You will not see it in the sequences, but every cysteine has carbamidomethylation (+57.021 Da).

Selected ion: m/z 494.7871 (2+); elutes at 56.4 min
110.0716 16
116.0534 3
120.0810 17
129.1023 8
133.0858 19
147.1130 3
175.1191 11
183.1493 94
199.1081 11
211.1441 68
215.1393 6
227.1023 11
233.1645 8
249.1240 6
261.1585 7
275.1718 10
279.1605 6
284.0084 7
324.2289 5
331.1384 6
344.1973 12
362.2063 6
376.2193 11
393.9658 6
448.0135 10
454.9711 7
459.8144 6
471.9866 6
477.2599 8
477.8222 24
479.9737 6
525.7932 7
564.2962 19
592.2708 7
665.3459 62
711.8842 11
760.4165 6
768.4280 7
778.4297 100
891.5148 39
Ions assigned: 147.1130 = y1 +K, 275.1718 = y3 +GA, 376.2193 = y4 +T, 564.2962 = y6 +ST, 665.3459 = y7 +T, 778.4297 = y8 +I, 891.5148 = y9 +L, 211.1441 = b2 +PL, 324.2289 = b3 +I, 129.1023 = y1-H2O, 760.4165 = y8-H2O, 183.1493 = a2, 215.1393 = IT internal
Sequences that fit:
1. PLITSTTGAK	very strong
Modified residues: none
Elemental formula: C43H77N11O15
Precursor mass error: -0.4 ppm
From protein: Tyrosine--tRNA ligase, mitochondrial (YARS2, Q9Y2Z4)
Protein's organism: Homo sapiens
Order taken from the database: S5-T6, G8-A9

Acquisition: This one is from Homo sapiens. The experiment used HCD for fragmentation.